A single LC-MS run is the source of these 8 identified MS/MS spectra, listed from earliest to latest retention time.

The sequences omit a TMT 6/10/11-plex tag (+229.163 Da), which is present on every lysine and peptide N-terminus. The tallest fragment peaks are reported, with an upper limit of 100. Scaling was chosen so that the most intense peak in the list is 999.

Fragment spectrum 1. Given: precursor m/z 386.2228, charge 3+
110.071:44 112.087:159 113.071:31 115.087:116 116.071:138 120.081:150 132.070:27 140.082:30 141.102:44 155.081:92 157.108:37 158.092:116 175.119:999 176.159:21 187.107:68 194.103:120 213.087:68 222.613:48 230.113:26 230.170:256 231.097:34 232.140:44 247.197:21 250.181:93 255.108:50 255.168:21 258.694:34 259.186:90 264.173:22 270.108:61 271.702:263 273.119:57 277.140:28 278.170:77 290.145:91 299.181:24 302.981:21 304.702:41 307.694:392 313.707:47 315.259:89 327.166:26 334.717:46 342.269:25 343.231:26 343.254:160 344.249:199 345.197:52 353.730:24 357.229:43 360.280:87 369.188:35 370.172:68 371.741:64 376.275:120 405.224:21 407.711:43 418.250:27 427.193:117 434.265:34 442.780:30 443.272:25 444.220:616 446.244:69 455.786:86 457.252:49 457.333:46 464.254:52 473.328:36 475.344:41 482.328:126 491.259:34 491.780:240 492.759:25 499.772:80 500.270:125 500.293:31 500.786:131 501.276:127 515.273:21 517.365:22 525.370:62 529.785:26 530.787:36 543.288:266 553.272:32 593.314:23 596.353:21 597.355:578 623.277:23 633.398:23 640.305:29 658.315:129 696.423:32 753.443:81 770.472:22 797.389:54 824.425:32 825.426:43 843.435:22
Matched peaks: 175.119 y1 +R | 290.145 y2 +D | 194.103 y3²⁺ +P | 444.220 y4 +G | 222.613 y4²⁺ | 543.288 y5 +V | 658.315 y6 +D | 407.711 y7²⁺ +R | 343.254 b1 +I | 250.181 b2²⁺ +R | 307.694 b3²⁺ +D | 357.229 b4²⁺ +V | 770.472 b5 +G | 434.265 b6²⁺ +P | 491.780 b7²⁺ +D | 157.108 y1-H2O | 158.092 y1-NH3 | 273.119 y2-NH3 | 369.188 y3-H2O | 370.172 y3-NH3 | 427.193 y4-NH3 | 640.305 y6-H2O | 797.389 y7-NH3 | 482.328 b2-NH3 | 597.355 b3-NH3 | 299.181 b3-NH3²⁺ | 696.423 b4-NH3 | 753.443 b5-NH3 | 315.259 a1 | 155.081 internal-GP | 213.087 internal-PD | 270.108 internal-GPD | 112.087 immonium R-NH3 | 230.170 tag ion
Candidate peptides:
  IRDVGPDR, 99%

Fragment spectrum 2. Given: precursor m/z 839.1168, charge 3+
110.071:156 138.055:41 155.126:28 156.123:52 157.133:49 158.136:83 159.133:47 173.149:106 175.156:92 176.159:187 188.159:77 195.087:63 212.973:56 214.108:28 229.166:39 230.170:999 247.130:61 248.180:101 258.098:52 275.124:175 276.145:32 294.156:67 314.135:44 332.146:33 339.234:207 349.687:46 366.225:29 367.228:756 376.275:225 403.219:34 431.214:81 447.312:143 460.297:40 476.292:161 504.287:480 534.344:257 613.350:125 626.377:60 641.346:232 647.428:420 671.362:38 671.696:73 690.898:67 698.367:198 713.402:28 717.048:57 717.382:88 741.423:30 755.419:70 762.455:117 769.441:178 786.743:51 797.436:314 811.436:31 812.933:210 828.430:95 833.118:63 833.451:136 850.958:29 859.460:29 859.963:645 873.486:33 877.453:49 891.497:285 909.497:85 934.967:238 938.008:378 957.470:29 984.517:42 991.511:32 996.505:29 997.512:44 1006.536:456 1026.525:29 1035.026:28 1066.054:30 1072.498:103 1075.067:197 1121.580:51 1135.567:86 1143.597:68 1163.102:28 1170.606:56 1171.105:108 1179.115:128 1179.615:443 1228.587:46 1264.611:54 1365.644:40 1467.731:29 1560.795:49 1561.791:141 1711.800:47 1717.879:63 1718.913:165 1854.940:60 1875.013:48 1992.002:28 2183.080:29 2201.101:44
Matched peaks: 376.275 y1 +K | 447.312 y2 +A | 534.344 y3 +S | 647.428 y4 +I | 762.455 y5 +D | 891.497 y6 +E | 1135.567 y8 +ED | 1264.611 y9 +E | 811.436 y10²⁺ +K | 1718.913 y11 +P | 859.963 y11²⁺ | 909.497 y12²⁺ +V | 1875.013 y13 +G | 938.008 y13²⁺ | 671.362 y14³⁺ +H | 1075.067 y15²⁺ +H | 717.048 y15³⁺ | 367.228 b1 +H | 504.287 b2 +H | 641.346 b3 +H | 698.367 b4 +G | 349.687 b4²⁺ | 797.436 b5 +V | 626.377 b7²⁺ +PK | 690.898 b8²⁺ +E | 755.419 b9²⁺ +E | 812.933 b10²⁺ +D | 877.453 b11²⁺ +E | 934.967 b12²⁺ +D | 991.511 b13²⁺ +I | 1035.026 b14²⁺ +S | 873.486 y6-H2O | 850.958 y11-H2O²⁺ | 1066.054 y15-H2O²⁺ | 339.234 a1 | 476.292 a2 | 613.350 a3 | 769.441 a5 | 833.118 precursor-H2O³⁺ | 833.451 precursor-NH3³⁺ | 195.087 internal-HG | 247.130 internal-HH-CO | 275.124 internal-HH | 294.156 internal-HGV | 332.146 internal-HHG | 431.214 internal-HHGV | 713.402 internal-PKEE | 828.430 internal-PKEED | 957.470 internal-PKEEDE | 110.071 immonium H | 230.170 tag ion | 671.696 y14³⁺ iso1 | 717.382 y15³⁺ iso1
Candidate peptides:
  HHHGVPKEEDEDISAK, 99%

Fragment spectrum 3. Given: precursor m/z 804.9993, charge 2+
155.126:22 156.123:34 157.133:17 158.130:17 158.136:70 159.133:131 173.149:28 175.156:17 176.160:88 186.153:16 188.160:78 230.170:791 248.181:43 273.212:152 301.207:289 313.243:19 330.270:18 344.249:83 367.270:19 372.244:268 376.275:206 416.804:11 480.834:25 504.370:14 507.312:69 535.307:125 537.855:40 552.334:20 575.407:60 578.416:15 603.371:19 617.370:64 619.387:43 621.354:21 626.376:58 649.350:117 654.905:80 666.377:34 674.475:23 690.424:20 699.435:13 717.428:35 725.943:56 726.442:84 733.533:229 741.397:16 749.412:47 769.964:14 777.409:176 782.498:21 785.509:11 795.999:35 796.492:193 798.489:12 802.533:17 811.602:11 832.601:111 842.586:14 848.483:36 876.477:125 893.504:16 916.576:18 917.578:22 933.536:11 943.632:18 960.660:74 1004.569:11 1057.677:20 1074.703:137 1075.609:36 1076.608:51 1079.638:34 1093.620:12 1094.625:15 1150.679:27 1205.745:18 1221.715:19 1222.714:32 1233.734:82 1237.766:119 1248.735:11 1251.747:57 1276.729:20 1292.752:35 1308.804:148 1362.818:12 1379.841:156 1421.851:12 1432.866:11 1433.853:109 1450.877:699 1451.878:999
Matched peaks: 376.275 y1 +K | 733.533 y2 +K | 832.601 y3 +V | 960.660 y4 +Q | 480.834 y4²⁺ | 1074.703 y5 +N | 537.855 y5²⁺ | 1237.766 y6 +Y | 619.387 y6²⁺ | 1308.804 y7 +A | 654.905 y7²⁺ | 301.207 b1 +A | 372.244 b2 +A | 535.307 b3 +Y | 649.350 b4 +N | 777.409 b5 +Q | 876.477 b6 +V | 1233.734 b7 +K | 617.370 b7²⁺ | 943.632 y4-NH3 | 1057.677 y5-NH3 | 273.212 a1 | 344.249 a2 | 507.312 a3 | 621.354 a4 | 749.412 a5 | 848.483 a6 | 1205.745 a7 | 795.999 precursor-H2O²⁺ | 796.492 precursor-NH3²⁺ | 699.435 internal-NQVK | 230.170 tag ion
Candidate peptides:
  AAYNQVKK, 99%

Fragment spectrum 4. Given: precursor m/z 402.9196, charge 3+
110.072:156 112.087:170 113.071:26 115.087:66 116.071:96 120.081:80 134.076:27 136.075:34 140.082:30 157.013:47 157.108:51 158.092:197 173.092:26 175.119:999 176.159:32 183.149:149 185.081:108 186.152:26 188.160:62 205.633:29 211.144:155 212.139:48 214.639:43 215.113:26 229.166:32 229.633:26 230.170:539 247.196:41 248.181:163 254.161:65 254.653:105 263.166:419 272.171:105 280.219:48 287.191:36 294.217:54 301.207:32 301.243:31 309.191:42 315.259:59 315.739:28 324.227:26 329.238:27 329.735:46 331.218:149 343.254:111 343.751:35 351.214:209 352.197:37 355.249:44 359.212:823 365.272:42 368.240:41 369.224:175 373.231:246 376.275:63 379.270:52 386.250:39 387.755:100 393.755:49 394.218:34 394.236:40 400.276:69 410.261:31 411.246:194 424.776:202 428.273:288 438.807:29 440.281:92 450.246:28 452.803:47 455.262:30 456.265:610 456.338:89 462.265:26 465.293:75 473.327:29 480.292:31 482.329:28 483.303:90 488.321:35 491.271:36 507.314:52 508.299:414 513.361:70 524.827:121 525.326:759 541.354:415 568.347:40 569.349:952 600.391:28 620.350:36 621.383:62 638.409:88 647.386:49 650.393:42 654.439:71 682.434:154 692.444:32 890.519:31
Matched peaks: 175.119 y1 +R | 331.218 y2 +R | 428.273 y3 +P | 214.639 y3²⁺ | 525.326 y4 +P | 263.166 y4²⁺ | 638.409 y5 +L | 424.776 y7²⁺ +PL | 359.212 b1 +E | 456.265 b2 +P | 569.349 b3 +L | 682.434 b4 +L | 157.108 y1-H2O | 158.092 y1-NH3 | 410.261 y3-H2O | 411.246 y3-NH3 | 507.314 y4-H2O | 508.299 y4-NH3 | 254.653 y4-NH3²⁺ | 621.383 y5-NH3 | 541.354 a3 | 654.439 a4 | 183.149 internal-PL-CO | 211.144 internal-PL | 254.161 internal-PR | 324.227 internal-PLL | 351.214 internal-PPR | 112.087 immonium R-NH3 | 230.170 tag ion
Candidate peptides:
  EPLLPPRR, 99%

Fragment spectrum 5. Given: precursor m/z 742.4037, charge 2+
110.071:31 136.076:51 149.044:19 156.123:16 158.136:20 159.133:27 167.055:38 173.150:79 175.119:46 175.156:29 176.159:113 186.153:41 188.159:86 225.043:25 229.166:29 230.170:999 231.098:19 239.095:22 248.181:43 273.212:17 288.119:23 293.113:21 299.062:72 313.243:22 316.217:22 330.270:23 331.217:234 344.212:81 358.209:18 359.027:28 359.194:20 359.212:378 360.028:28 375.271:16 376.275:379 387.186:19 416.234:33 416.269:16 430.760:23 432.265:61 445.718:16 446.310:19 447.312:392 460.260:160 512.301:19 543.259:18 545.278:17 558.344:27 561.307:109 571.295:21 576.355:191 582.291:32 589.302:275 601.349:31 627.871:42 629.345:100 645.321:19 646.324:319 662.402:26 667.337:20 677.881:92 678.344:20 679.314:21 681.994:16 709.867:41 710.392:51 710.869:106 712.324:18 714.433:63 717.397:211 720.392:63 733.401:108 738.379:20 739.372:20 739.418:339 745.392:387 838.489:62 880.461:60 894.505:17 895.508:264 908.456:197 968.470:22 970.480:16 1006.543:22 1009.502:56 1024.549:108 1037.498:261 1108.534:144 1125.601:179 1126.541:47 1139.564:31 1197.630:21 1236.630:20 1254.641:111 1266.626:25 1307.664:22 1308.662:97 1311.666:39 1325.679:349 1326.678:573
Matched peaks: 376.275 y1 +K | 447.312 y2 +A | 576.355 y3 +E | 739.418 y4 +Y | 838.489 y5 +V | 895.508 y6 +G | 1024.549 y7 +E | 1125.601 y8 +T | 359.212 b1 +E | 460.260 b2 +T | 589.302 b3 +E | 646.324 b4 +G | 745.392 b5 +V | 908.456 b6 +Y | 1037.498 b7 +E | 1108.534 b8 +A | 558.344 y3-H2O | 1006.543 y7-H2O | 571.295 b3-H2O | 331.217 a1 | 432.265 a2 | 561.307 a3 | 717.397 a5 | 880.461 a6 | 1009.502 a7 | 733.401 precursor-H2O²⁺ | 231.098 internal-TE | 288.119 internal-TEG | 293.113 internal-YE | 387.186 internal-TEGV | 136.076 immonium Y | 230.170 tag ion
Candidate peptides:
  ETEGVYEAK, 99%

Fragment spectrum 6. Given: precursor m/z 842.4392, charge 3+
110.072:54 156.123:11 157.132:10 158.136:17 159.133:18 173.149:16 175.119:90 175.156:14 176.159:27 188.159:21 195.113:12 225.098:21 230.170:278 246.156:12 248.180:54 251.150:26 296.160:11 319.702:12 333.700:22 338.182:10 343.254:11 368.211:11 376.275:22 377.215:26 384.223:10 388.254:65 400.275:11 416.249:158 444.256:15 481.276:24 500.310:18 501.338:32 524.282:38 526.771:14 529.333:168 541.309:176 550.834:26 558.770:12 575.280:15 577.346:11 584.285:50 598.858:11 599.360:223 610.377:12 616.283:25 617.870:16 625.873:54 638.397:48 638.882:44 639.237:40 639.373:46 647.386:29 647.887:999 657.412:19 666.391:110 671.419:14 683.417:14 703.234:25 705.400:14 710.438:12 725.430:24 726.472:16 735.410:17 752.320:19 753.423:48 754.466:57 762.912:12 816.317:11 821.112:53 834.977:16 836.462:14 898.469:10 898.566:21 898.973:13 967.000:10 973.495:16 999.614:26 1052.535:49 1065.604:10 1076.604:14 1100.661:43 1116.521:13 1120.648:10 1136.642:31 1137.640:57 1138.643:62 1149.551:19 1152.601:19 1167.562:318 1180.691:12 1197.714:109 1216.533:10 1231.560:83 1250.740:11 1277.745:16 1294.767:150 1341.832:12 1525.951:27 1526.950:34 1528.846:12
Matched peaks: 175.119 y1 +R | 246.156 y2 +A | 444.256 y4 +PT | 541.309 y5 +P | 898.566 y6 +K | 999.614 y7 +T | 500.310 y7²⁺ | 1100.661 y8 +T | 550.834 y8²⁺ | 1197.714 y9 +P | 599.360 y9²⁺ | 1294.767 y10 +P | 647.887 y10²⁺ | 705.400 y11²⁺ +D | 762.912 y12²⁺ +D | 416.249 b1 +W | 529.333 b2 +L | 666.391 b3 +H | 333.700 b3²⁺ | 753.423 b4 +S | 377.215 b4²⁺ | 558.770 b7²⁺ +M[Oxidation]TD | 1231.560 b8 +D | 616.283 b8²⁺ | 524.282 y5-NH3 | 1180.691 y9-NH3 | 1277.745 y10-NH3 | 638.882 y10-H2O²⁺ | 639.373 y10-NH3²⁺ | 735.410 b4-H2O | 368.211 b4-H2O²⁺ | 836.462 b5-CH4SO | 1052.535 b7-CH4SO | 1167.562 b8-CH4SO | 388.254 a1 | 501.338 a2 | 638.397 a3 | 725.430 a4 | 821.112 precursor-CH4SO³⁺ | 195.113 internal-PP | 225.098 internal-HS | 251.150 internal-LH | 296.160 internal-PPT | 338.182 internal-LHS | 657.412 internal-PTTK | 754.466 internal-PPTTK | 110.072 immonium H | 230.170 tag ion
Candidate peptides:
  WLHSM[Oxidation]TDDPPTTKPPTAR, 99%

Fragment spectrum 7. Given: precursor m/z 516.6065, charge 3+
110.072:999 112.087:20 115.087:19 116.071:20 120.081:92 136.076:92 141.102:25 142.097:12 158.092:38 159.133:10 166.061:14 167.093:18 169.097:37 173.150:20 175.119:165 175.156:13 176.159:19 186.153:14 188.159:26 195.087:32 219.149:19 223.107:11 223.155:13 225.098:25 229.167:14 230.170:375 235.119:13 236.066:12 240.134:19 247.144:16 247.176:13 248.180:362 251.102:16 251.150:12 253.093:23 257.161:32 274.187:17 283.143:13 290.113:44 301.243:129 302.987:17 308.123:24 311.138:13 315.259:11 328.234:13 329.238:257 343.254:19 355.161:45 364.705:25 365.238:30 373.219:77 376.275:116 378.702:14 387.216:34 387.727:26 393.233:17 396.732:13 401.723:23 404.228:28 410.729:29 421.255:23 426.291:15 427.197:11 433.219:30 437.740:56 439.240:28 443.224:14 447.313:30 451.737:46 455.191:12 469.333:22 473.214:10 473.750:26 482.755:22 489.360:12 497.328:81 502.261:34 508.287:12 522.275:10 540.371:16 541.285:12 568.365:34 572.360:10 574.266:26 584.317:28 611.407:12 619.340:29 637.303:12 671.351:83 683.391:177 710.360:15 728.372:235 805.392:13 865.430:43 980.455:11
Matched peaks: 175.119 y1 +R | 274.187 y2 +V | 421.255 y3 +F | 584.317 y4 +Y | 671.351 y5 +S | 728.372 y6 +G | 865.430 y7 +H | 433.219 y7²⁺ | 980.455 y8 +D | 329.238 b1 +V | 426.291 b2 +P | 497.328 b3 +A | 568.365 b4 +A | 683.391 b5 +D | 410.729 b6²⁺ +H | 439.240 b7²⁺ +G | 482.755 b8²⁺ +S | 158.092 y1-NH3 | 257.161 y2-NH3 | 404.228 y3-NH3 | 710.360 y6-H2O | 401.723 b6-H2O²⁺ | 473.750 b8-H2O²⁺ | 301.243 a1 | 469.333 a3 | 540.371 a4 | 141.102 internal-PA-CO | 167.093 internal-HG-CO | 169.097 internal-PA | 195.087 internal-HG | 219.149 internal-FV-CO | 223.107 internal-SY-CO | 225.098 internal-DH-CO | 240.134 internal-PAA | 247.144 internal-FV | 251.102 internal-SY | 253.093 internal-DH | 283.143 internal-YF-CO | 290.113 internal-GSY-H2O | 308.123 internal-GSY | 311.138 internal-YF | 355.161 internal-PAAD | 455.191 internal-GSYF | 110.072 immonium H | 112.087 immonium R-NH3 | 120.081 immonium F | 136.076 immonium Y | 230.170 tag ion
Candidate peptides:
  VPAADHGSYFVR, 99%

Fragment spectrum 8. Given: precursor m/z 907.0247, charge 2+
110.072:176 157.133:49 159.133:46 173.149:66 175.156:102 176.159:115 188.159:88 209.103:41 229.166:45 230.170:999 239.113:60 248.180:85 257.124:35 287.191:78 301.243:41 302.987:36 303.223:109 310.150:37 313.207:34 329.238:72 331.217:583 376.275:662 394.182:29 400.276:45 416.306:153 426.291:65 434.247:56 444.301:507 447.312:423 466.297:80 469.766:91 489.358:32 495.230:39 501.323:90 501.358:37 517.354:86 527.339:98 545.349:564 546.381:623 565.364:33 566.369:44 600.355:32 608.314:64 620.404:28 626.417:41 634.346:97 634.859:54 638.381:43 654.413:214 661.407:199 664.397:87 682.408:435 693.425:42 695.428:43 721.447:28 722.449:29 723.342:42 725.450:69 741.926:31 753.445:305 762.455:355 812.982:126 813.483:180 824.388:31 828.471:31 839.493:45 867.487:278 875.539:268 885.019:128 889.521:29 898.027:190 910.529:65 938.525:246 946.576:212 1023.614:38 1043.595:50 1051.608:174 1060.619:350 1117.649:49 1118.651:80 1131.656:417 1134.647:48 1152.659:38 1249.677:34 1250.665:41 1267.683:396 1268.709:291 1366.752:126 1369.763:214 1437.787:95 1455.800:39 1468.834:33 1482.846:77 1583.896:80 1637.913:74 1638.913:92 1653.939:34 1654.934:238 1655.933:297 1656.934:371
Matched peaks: 376.275 y1 +K | 447.312 y2 +A | 546.381 y3 +V | 661.407 y4 +D | 762.455 y5 +T | 875.539 y6 +L | 946.576 y7 +A | 1060.619 y8 +N | 1131.656 y9 +A | 1268.709 y10 +H | 634.859 y10²⁺ | 1369.763 y11 +T | 1482.846 y12 +I | 741.926 y12²⁺ | 331.217 b1 +T | 444.301 b2 +I | 545.349 b3 +T | 682.408 b4 +H | 753.445 b5 +A | 867.487 b6 +N | 434.247 b6²⁺ | 938.525 b7 +A | 469.766 b7²⁺ | 1051.608 b8 +L | 1152.659 b9 +T | 1267.683 b10 +D | 634.346 b10²⁺ | 1366.752 b11 +V | 1437.787 b12 +A | 1043.595 y8-NH3 | 426.291 b2-H2O | 527.339 b3-H2O | 664.397 b4-H2O | 1134.647 b9-H2O | 1249.677 b10-H2O | 1250.665 b10-NH3 | 303.223 a1 | 416.306 a2 | 517.354 a3 | 654.413 a4 | 725.450 a5 | 839.493 a6 | 910.529 a7 | 1023.614 a8 | 898.027 precursor-H2O²⁺ | 209.103 internal-HA | 239.113 internal-TH | 257.124 internal-ANA | 310.150 internal-THA | 394.182 internal-HANA | 110.072 immonium H | 230.170 tag ion
Candidate peptides:
  TITHANALTDVAK, 99%

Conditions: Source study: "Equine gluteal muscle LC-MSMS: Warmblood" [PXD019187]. Species sampled: Equus caballus. Sample conditions: strain: Warmblood; material: gluteus medius muscle; mixed groups: myofibrillar myopathy and control horses in one TMT10 set; extract: RIPA buffer protein extract, tryptic peptides. The proteins had been digested by trypsin. The peptides were measured on Q Exactive HF.